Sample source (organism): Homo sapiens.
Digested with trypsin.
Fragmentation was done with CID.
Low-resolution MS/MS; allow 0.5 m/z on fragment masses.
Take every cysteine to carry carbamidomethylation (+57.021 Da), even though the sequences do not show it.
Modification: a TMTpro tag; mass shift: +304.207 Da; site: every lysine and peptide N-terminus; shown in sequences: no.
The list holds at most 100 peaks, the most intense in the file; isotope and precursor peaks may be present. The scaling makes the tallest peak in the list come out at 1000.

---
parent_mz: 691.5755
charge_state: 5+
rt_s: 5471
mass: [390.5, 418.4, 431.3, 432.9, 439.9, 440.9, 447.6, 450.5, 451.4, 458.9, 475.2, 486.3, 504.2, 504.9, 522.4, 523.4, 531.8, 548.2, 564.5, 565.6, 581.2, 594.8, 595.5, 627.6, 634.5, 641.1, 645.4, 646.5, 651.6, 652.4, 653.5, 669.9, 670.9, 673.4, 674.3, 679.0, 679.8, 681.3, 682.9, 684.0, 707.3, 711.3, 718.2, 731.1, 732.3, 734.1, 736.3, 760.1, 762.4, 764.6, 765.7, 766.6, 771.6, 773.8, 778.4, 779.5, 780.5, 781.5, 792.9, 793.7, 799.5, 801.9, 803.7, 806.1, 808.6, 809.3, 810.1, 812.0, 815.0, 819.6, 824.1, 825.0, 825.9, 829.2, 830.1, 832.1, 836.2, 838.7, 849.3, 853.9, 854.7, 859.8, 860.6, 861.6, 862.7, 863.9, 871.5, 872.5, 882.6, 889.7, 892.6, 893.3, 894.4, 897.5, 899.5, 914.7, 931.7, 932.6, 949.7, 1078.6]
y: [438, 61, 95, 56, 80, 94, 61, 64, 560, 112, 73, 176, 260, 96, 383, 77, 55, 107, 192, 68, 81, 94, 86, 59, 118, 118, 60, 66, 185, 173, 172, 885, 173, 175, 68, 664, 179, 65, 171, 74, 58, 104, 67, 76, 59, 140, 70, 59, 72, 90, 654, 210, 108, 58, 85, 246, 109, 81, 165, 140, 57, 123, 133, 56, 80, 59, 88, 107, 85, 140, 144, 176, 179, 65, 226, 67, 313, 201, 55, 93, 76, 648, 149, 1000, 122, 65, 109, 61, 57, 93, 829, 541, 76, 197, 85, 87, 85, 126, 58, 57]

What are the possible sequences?
IFSIIAEGEM(ox)HEAIKHEDPCAK
Certainty: 98%

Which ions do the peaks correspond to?
892.6 is b18 3+; 765.7 is b4 or b15 3+; 859.8 is y17 3+; 451.4 is y1; 390.5 is a1 or y4 2+; 522.4 is y2; 836.2 is y16 3+; 779.5 is y4; 860.6 is b5-H2O; 634.5 is b3-H2O; 780.5 is y4 13C; 931.7 is b14 2+ or b6-H2O; 523.4 is y2 13C; 418.4 is b1; 949.7 is b6; 1078.6 is b7